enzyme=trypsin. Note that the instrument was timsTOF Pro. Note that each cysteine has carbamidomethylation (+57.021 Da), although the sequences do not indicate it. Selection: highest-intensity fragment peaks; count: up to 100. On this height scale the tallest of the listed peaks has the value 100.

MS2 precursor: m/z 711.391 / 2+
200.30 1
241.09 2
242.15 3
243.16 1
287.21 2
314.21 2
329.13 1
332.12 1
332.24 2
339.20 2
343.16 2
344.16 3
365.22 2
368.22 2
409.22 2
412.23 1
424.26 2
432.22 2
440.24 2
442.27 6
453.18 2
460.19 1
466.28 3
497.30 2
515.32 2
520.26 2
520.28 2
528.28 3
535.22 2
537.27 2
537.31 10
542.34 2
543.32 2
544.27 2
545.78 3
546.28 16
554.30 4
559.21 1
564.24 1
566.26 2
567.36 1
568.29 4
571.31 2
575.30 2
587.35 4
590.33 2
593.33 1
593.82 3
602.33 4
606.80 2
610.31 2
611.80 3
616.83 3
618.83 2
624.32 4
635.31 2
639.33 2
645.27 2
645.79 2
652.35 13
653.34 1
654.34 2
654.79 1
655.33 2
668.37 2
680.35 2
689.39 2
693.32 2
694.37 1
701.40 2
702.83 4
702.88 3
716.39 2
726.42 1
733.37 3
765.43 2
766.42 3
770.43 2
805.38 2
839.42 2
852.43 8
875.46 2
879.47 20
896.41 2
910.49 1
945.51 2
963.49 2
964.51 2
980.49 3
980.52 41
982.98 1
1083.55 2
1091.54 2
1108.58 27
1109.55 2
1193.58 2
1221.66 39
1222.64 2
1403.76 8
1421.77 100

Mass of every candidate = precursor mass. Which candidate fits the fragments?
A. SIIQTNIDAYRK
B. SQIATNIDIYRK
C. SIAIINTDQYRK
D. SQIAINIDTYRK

The answer is A, SIIQTNIDAYRK. Matched fragment ions of the b and y series: 13 for A, 1 for B, 2 for C and 1 for D.

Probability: 0.99
Identified fragments: 314.21 = b3 | 344.16 = QTN internal | 424.26 = b4-H2O | 440.24 = y7++ | 442.27 = b4 | 466.28 = y3 | 515.32 = a5 | 520.28 = y4-NH3 | 537.31 = y4 | 543.32 = b5 | 545.78 = y9-H2O++ | 546.28 = y9-NH3++ | 602.33 = y10-H2O++ | 635.31 = y5-NH3 | 639.33 = b6-H2O | 652.35 = y5 | 702.88 = precursor-NH3++ | 765.43 = y6 | 770.43 = b7 | 879.47 = y7 | 963.49 = y8-NH3 | 980.52 = y8 | 1091.54 = y9-NH3 | 1108.58 = y9 | 1221.66 = y10 | 1421.77 = precursor